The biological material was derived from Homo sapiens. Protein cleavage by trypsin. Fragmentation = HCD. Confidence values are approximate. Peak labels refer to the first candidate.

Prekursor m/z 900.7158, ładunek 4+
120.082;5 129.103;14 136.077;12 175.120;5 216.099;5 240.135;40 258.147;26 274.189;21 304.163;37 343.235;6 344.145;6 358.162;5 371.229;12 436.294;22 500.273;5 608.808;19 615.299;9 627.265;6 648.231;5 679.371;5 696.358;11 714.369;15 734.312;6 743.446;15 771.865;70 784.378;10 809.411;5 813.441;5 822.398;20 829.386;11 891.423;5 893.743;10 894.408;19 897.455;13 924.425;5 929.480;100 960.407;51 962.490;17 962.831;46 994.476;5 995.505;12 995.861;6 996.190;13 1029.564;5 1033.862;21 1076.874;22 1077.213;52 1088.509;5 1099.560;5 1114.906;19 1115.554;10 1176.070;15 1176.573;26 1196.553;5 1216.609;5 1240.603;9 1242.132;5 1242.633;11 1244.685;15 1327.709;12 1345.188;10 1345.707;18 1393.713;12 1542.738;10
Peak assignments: 175.12 -> y1, 304.16 -> y2, 734.31 -> y5, 960.41 -> y7, 1088.51 -> y8, 1216.61 -> y9, 608.81 -> y9^2+, 1542.74 -> y12, 771.87 -> y12^2+, 829.39 -> y13^2+, 1176.07 -> y19^2+, 784.38 -> y19^3+, 1345.19 -> y22^2+, 1393.71 -> y23^2+, 929.48 -> y23^3+, 962.49 -> y24^3+, 995.51 -> y25^3+, 1033.86 -> y26^3+, 1076.87 -> y27^3+, 258.15 -> b3, 371.23 -> b4, 500.27 -> b5, 615.30 -> b6, 714.37 -> b7, 813.44 -> b8, 240.14 -> b3-18, 696.36 -> b7-18, 343.24 -> a4, 344.15 -> int. EDV, 358.16 -> int. LED, 436.29 -> int. PPIK, 962.83 -> y24^3+ 13C, 1077.21 -> y27^3+ 13C, 1176.57 -> y19^2+ 13C
Ranked matches: {"GSLLEDVVPPIKPPKEIEDPNDKKPEEWDER with an M+1 precursor": "high"}
Modifications: none
Calculated monoisotopic mass: 3597.8203 Da
From protein: Calmegin (CLGN, O14967)
Location: 251-281
Taxon: Homo sapiens
Stretches of unproven order: G1-L3, P10-K12, P13-E18, P20-D22, P25-E26, E27-D29